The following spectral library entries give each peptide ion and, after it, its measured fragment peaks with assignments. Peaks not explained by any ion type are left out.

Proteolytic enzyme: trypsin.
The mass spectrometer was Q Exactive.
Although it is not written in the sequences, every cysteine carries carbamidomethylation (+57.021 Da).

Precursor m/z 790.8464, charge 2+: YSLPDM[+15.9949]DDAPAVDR
1. 171.113/11 internal-AV
2. 175.119/38 y1
3. 213.086/33 internal-PD
4. 223.109/11 a2
5. 233.093/39 b2-H2O
6. 251.103/13 b2
7. 290.146/17 y2
8. 346.178/15 b3-H2O
9. 360.122/13 internal-PDM[+15.9949]
10. 475.151/12 internal-PDM[+15.9949]D
11. 557.306/83 y5
12. 577.262/18 y11-CH4SO++
13. 609.258/100 y11++
14. 628.341/86 y6
15. 665.807/11 y12++
16. 743.368/40 y7
17. 858.398/40 y8
18. 1056.468/19 y10-CH4SO
19. 1120.465/18 y10
20. 1217.526/73 y11
ID confidence: high

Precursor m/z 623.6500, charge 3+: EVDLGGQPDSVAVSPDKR
1. 157.098/3 internal-SP-CO
2. 158.093/3 y1-NH3
3. 171.113/3 internal-LG
4. 175.119/26 y1
5. 185.093/4 internal-SP
6. 186.089/4 internal-GQ
7. 187.108/4 internal-SV
8. 201.124/100 a2
9. 211.108/36 b2-H2O
10. 213.088/11 internal-PD
11. 226.119/4 internal-QP
12. 229.118/25 b2
13. 243.109/18 internal-GGQ
14. 282.109/4 internal-PDS-H2O
15. 286.141/5 internal-DLG
16. 300.120/18 internal-PDS
17. 303.215/75 y2
18. 326.135/45 b3-H2O
19. 344.145/26 b3
20. 356.193/5 internal-LGGQ
21. 470.226/4 internal-PDSVA
22. 496.243/4 b5-H2O
23. 515.296/21 y4
24. 585.809/35 y11++
25. 602.325/46 y5
26. 641.325/4 y12-NH3++
27. 701.396/33 y6
28. 706.862/27 y14++
29. 772.433/60 y7
30. 871.503/16 y8
31. 958.536/17 y9
32. 1170.613/73 y11
ID confidence: high